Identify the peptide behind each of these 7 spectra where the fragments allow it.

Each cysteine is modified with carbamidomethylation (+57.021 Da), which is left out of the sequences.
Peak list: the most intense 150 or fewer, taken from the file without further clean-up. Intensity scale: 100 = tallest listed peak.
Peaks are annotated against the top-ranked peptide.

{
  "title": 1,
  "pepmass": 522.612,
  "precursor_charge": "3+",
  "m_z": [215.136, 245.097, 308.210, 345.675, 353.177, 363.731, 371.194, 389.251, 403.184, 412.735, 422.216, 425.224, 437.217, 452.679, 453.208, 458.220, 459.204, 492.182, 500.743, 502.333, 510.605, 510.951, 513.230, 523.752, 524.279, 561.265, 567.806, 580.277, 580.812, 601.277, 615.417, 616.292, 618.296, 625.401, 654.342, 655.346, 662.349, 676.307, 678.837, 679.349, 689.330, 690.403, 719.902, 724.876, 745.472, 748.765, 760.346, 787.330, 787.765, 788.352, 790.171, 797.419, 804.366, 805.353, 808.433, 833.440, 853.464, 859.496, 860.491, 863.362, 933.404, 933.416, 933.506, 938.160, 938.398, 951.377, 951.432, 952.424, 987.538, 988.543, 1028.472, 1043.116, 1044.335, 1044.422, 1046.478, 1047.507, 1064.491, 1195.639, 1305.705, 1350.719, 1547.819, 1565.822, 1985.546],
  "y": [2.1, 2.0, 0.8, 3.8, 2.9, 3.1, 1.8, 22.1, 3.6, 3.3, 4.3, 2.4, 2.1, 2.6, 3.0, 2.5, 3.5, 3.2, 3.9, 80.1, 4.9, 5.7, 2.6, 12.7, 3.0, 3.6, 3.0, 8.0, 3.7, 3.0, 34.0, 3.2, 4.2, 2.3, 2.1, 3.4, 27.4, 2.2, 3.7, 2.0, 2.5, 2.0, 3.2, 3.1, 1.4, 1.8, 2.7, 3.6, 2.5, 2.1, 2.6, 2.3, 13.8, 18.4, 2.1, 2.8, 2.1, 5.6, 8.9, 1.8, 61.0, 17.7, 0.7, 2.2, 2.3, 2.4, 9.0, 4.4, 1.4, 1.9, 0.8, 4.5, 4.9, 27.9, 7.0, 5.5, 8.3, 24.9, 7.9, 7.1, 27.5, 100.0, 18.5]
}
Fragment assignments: y2 +K(+86.04)R = 389.251 | y3 +L = 502.333 | y4 +L = 615.417 | y4(2+) = 308.210 | y6 +DE = 859.496 | y8 +GA = 987.538 | y10 +AH = 1195.639 | y11(2+) +Q = 662.349 | b3 +ELQ = 371.194 | b9 = 951.432 | b10 +L = 1064.491 | y5-18(2+) = 363.731 | y11-18 = 1305.705 | b3-18 = 353.177 | b6-18 = 618.296 | b7-18 = 689.330 | b8-18 = 804.366 | b8-17 = 805.353 | b8-17(2+) = 403.184 | b9-18 = 933.404 | b10-18 = 1046.478 | a2 = 215.136 | parent = 1565.822
Call: ELQAHGADELLK(+86.04)R
Confidence: probable

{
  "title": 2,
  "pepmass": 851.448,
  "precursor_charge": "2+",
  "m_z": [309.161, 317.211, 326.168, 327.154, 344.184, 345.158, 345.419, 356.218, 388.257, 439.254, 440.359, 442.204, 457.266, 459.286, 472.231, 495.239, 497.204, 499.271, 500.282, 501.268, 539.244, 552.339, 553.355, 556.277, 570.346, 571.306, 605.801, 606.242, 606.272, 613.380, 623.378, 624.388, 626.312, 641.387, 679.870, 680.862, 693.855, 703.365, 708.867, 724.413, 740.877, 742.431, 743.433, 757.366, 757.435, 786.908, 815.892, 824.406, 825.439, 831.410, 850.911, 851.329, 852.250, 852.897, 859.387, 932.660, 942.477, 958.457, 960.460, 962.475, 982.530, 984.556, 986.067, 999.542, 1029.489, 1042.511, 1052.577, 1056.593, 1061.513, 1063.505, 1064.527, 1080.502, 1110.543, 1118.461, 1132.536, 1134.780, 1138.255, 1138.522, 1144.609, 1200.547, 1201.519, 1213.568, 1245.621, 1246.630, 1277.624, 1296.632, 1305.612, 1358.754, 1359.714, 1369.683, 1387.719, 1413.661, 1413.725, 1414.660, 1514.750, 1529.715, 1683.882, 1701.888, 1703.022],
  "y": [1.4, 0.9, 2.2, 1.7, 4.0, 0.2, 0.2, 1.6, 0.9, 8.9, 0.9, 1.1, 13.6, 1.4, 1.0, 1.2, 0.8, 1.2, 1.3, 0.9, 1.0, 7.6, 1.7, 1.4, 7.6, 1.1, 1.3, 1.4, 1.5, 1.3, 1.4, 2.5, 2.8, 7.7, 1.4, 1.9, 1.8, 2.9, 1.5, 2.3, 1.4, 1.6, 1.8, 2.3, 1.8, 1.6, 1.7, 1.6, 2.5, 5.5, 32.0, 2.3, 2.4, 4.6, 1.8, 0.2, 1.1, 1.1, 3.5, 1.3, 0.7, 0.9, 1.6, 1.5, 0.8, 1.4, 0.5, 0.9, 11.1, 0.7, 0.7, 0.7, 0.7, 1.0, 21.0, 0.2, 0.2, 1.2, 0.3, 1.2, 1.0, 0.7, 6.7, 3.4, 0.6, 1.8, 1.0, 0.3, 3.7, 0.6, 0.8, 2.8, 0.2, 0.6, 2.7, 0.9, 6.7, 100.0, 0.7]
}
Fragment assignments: y4 = 388.257 | y5 +A = 459.286 | y7 +ED = 703.365 | y8 +Q = 831.410 | y9 +E = 960.460 | y10 +T = 1061.513 | y11 +A = 1132.536 | y12 +L = 1245.621 | y13(2+) +L = 679.870 | b2 +EK(+86.04) = 344.184 | b3 +L = 457.266 | b4 +L = 570.346 | b5 +A = 641.387 | b6 +T = 742.431 | b8 +EQ = 999.542 | b2-18 = 326.168 | b2-17 = 327.154 | b3-18 = 439.254 | b4-18 = 552.339 | b5-18 = 623.378 | b6-18 = 724.413 | b9-17(2+) = 556.277 | b11-18 = 1296.632 | parent = 1701.888 | y12 13C = 1246.630
Call: EK(+86.04)LLATEQEDAAVAK
Confidence: probable

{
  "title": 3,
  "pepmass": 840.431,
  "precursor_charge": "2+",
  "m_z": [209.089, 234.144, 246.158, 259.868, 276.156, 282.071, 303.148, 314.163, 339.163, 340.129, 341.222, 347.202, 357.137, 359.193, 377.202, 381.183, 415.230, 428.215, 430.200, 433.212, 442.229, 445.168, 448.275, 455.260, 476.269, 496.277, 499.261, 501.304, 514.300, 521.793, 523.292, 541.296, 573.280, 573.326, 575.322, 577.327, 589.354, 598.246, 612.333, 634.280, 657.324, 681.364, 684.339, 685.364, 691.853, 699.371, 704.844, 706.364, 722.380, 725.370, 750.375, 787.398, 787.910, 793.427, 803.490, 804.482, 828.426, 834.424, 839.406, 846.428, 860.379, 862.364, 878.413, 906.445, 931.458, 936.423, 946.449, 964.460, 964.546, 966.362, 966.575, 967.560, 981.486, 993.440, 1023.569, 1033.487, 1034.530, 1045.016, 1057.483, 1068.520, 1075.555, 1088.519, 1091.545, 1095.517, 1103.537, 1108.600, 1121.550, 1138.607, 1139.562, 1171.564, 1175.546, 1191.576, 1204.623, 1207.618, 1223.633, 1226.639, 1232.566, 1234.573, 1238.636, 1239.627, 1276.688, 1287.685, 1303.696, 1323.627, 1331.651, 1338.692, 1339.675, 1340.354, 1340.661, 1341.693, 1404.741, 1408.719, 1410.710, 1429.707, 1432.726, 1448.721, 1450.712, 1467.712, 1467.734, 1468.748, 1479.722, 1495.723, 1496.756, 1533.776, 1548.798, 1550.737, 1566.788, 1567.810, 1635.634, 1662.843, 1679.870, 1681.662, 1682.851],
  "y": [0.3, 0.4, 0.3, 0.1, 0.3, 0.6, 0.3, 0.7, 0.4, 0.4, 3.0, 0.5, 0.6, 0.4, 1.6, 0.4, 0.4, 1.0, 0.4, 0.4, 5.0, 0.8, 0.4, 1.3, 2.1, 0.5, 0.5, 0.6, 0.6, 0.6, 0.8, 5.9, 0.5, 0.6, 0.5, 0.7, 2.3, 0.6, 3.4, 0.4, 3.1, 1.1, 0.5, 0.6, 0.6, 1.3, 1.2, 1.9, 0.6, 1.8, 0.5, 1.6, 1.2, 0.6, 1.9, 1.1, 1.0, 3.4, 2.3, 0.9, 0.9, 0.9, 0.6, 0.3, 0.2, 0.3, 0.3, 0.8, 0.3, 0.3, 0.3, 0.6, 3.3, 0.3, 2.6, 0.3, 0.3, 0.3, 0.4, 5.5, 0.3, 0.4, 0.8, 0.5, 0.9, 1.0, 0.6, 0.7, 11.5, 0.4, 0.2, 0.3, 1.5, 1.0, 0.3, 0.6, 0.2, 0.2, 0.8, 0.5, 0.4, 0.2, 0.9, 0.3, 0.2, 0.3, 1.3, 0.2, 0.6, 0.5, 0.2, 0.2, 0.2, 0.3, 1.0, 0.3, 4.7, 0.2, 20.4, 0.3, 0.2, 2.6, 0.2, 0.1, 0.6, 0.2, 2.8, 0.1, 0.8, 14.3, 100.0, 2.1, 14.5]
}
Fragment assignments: y2 +SK = 234.144 | y3 +K(+86.04) = 448.275 | y4 +E = 577.327 | y5 +E = 706.364 | y6 +Q = 834.424 | y7 +F = 981.486 | y8 +S = 1068.520 | y9 +A = 1139.562 | y10 +V = 1238.636 | y12 +EQ = 1495.723 | y13 +A = 1566.788 | b4 = 442.229 | b5 +V = 541.296 | b6 +A = 612.333 | b7 +S = 699.371 | b8 +F = 846.428 | b10 +QE = 1103.537 | b11 +E = 1232.566 | y7-17 = 964.460 | y9-18 = 1121.550 | b5-18 = 523.292 | b7-18 = 681.364 | b8-18 = 828.426 | b12-17 = 1429.707 | int. AEQV = 428.215
Call: IAEQVASFQEEK(+86.04)SK
Confidence: probable

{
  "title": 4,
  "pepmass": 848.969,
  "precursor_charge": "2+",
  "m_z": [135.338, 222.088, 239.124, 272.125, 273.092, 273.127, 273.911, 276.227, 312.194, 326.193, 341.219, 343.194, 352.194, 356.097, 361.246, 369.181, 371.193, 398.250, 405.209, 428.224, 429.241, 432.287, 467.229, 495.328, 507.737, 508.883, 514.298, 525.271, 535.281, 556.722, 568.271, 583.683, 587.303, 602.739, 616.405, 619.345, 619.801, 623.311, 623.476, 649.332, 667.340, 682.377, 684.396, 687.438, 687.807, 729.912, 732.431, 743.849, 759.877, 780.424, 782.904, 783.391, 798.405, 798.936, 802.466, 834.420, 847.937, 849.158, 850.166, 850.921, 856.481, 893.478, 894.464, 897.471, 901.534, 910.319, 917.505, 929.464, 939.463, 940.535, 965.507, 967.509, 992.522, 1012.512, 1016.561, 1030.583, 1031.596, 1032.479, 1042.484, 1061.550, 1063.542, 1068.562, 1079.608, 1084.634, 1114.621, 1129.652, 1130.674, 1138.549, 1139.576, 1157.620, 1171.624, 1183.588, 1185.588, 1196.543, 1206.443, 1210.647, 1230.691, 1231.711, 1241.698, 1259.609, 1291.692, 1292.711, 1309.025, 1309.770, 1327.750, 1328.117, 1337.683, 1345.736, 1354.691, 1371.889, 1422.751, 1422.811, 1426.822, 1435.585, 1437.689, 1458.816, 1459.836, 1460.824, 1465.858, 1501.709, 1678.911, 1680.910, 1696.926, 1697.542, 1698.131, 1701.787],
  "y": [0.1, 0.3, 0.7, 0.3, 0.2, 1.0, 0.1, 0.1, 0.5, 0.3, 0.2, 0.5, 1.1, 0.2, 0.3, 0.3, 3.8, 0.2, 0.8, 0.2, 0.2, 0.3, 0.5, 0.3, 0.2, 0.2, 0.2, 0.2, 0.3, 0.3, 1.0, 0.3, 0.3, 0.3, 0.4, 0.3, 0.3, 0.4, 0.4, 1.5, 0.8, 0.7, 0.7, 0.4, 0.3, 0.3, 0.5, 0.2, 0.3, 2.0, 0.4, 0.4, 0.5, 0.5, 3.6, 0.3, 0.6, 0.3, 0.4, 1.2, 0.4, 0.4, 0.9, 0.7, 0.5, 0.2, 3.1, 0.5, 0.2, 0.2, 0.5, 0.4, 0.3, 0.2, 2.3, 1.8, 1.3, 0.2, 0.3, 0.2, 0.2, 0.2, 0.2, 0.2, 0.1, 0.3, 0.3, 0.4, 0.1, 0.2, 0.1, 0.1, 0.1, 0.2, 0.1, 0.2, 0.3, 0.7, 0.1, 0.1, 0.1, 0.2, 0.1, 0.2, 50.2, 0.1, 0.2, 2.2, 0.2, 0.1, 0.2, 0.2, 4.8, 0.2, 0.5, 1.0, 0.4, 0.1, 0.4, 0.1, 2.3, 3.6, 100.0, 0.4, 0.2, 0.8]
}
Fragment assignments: y3 +TER = 405.209 | y4 +K(+86.04) = 619.345 | y5 +L = 732.431 | y7 +NA = 917.505 | y8 +I = 1030.583 | y9 +V = 1129.652 | y10 +T = 1230.691 | y11 +D = 1345.736 | y12 +I = 1458.816 | y12(2+) = 729.912 | b3 +THI = 352.194 | b4 +D = 467.229 | b5 +T = 568.271 | b6 +V = 667.340 | b7 +I = 780.424 | b8 +N = 894.464 | b9 +A = 965.507 | b11 +LK(+86.04) = 1292.711 | b6-18 = 649.332 | b10-17 = 1061.550 | parent = 1696.926
Call: THIDTVINALK(+86.04)TER
Confidence: unlikely

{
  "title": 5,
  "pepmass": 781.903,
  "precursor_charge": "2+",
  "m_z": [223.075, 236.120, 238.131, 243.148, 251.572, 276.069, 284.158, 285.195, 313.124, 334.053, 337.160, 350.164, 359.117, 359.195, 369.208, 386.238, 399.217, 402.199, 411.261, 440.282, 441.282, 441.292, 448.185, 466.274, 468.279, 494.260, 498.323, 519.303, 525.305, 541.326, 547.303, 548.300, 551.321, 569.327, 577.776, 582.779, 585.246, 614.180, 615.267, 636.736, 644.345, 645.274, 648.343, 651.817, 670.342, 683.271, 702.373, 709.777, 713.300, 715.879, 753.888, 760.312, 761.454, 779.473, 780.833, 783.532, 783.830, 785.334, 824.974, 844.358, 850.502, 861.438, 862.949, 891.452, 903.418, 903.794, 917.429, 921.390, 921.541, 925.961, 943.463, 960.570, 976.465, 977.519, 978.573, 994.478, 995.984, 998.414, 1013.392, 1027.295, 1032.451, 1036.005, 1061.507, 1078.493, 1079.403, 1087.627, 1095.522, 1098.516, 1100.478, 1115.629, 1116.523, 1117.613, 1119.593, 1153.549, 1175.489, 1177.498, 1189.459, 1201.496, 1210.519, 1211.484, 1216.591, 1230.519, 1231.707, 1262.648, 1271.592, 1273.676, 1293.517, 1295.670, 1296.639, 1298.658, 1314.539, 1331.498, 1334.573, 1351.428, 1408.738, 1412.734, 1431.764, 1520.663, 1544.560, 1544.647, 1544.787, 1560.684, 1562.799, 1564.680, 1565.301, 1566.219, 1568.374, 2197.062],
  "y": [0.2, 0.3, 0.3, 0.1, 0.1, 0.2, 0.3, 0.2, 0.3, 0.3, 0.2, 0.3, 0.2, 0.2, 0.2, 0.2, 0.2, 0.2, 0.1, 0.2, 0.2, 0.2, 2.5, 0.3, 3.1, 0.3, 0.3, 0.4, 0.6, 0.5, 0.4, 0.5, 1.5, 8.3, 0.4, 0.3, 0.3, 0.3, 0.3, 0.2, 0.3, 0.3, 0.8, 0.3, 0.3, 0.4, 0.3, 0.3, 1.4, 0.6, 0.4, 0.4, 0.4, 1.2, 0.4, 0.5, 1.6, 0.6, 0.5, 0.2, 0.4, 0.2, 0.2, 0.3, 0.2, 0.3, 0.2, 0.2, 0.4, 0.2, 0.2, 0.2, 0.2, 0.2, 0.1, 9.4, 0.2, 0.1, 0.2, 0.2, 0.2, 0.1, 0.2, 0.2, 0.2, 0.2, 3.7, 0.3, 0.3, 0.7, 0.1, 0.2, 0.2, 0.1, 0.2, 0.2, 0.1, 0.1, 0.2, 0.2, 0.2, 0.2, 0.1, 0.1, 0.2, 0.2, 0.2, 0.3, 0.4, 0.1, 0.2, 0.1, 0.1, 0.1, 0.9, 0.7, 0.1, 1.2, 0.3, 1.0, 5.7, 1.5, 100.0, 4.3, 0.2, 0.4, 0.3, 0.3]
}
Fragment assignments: y4 = 448.185 | y5 +H = 585.246 | y7 +AG = 713.300 | y10 +PIA = 994.478 | y11 +T = 1095.522 | b4 = 468.279 | b5 +T = 569.327 | b8 +PIA = 850.502 | b9 +A = 921.541 | b11 +GH = 1115.629 | b14(2+) +PSM = 715.879 | y10-18 = 976.465 | y11-17 = 1078.493 | b5-18 = 551.321 | b7-18 = 761.454 | b14-18 = 1412.734 | a4 = 440.282 | a11 = 1087.627 | parent = 1562.799 | int. AAGH = 337.160 | int. PLK(+72.02) = 411.261
Call: GPLK(+72.02)TPIAAGHPSMN
Confidence: possible

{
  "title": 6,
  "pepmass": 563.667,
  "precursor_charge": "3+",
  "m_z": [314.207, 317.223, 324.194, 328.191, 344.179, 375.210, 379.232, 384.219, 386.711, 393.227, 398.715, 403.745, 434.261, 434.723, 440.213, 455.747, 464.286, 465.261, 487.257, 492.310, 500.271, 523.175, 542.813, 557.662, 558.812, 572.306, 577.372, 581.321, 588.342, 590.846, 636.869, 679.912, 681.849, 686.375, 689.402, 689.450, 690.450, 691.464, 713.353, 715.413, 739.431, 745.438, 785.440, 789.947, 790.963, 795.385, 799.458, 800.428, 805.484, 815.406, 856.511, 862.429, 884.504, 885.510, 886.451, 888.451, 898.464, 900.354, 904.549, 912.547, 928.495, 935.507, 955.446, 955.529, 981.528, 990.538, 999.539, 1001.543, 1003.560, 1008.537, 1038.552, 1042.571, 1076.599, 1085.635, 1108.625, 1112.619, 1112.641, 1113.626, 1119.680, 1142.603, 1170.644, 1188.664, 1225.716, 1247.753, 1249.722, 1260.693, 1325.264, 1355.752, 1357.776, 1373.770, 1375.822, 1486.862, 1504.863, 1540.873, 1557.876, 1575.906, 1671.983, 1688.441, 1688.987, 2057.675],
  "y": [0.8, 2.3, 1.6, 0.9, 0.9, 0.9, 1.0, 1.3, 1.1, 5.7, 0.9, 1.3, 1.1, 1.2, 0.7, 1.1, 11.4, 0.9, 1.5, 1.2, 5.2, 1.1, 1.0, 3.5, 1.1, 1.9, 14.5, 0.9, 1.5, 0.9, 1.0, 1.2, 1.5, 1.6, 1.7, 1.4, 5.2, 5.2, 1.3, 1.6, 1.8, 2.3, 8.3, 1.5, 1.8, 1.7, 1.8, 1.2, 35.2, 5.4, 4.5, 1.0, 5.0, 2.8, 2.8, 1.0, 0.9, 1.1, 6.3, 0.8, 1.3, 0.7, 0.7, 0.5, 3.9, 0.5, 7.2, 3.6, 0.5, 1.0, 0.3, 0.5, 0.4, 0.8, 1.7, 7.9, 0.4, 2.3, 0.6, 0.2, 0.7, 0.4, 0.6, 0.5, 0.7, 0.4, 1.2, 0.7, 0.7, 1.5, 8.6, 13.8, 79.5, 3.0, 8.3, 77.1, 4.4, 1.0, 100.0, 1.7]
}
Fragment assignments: y3 +LGK = 317.223 | y4 +F = 464.286 | y5 +L = 577.372 | y6 +L = 690.450 | y7 +D = 805.484 | y8 +V = 904.549 | y11 +KEK(+86.04) = 1375.822 | y12 +E = 1504.863 | y13 +A = 1575.906 | b6 = 785.440 | b6(2+) = 393.227 | b7 +V = 884.504 | b8 +D = 999.539 | b8(2+) = 500.271 | b9 +L = 1112.619 | b10 +L = 1225.716 | y12-18 = 1486.862 | y13-18 = 1557.876 | b6-18(2+) = 384.219 | b8-18 = 981.528 | b11-17 = 1355.752 | a7 = 856.511 | parent-18(3+) = 557.662 | parent = 1688.987 | int. K(+86.04)V = 314.207 | int. EK(+86.04) = 344.179 | b7 13C = 885.510 | b9 13C = 1113.626
Call: LAEKEK(+86.04)VDLLFLGK
Confidence: probable

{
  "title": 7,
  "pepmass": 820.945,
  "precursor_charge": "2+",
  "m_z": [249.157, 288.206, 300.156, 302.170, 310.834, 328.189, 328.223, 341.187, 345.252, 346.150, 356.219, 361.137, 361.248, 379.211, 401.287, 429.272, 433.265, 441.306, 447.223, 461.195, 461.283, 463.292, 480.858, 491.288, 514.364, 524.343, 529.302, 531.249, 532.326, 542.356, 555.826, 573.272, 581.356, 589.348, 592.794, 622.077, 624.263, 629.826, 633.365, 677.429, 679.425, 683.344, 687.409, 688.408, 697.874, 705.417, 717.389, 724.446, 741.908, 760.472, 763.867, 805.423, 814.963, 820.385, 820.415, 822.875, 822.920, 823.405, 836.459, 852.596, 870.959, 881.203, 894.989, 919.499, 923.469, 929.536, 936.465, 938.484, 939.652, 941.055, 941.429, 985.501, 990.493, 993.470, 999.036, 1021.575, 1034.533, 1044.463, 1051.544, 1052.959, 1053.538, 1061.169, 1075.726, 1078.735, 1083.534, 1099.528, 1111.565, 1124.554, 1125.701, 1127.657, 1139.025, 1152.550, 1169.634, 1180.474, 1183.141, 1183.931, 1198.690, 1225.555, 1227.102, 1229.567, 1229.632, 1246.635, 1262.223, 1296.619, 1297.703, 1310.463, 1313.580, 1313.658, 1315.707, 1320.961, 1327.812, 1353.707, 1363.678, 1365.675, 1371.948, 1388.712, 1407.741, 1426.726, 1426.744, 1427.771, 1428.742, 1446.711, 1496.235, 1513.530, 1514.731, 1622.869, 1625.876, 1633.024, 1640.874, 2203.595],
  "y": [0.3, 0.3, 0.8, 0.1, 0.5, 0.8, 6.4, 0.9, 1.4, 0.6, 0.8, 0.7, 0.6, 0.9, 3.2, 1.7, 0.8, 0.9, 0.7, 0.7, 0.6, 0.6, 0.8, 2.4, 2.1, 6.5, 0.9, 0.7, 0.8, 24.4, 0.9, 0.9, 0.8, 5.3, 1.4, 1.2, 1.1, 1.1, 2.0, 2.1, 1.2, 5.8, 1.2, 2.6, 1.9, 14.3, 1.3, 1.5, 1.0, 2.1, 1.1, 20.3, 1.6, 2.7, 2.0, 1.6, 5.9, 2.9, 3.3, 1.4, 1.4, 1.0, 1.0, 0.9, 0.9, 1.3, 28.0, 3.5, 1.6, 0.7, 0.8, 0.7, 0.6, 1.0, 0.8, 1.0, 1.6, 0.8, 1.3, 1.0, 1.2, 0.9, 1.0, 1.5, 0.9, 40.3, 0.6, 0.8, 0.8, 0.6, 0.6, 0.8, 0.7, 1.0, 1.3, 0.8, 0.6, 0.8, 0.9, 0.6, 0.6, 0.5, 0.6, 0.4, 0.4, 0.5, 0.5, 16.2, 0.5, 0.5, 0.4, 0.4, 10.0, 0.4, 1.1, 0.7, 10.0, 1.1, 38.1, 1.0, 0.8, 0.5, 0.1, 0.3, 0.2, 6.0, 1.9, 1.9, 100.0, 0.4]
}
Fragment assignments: y2 +LR = 288.206 | y3 +L = 401.287 | y4 +M = 532.326 | y5 +G = 589.348 | y7 +TD = 805.423 | y8 +M = 936.465 | y9 +Y = 1099.528 | y10 +K(+86.04) = 1313.658 | y11 +L = 1426.744 | b3 +TIL = 328.223 | b4 +K(+86.04) = 542.356 | b5 +Y = 705.417 | b6 +M = 836.459 | b4-18 = 524.343 | b5-18 = 687.409 | b7-18 = 919.499 | parent = 1640.874 | int. ILK(+86.04) = 441.306 | int. LK(+86.04)Y = 491.288
Call: TILK(+86.04)YMTDGMLLR
Confidence: probable

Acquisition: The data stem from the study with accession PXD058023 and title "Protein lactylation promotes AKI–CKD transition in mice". Sample from Mus musculus. The digest was prepared with trypsin. MS instrument: timsTOF Pro. Charge deconvolution was applied to those fragments whose charge was readable.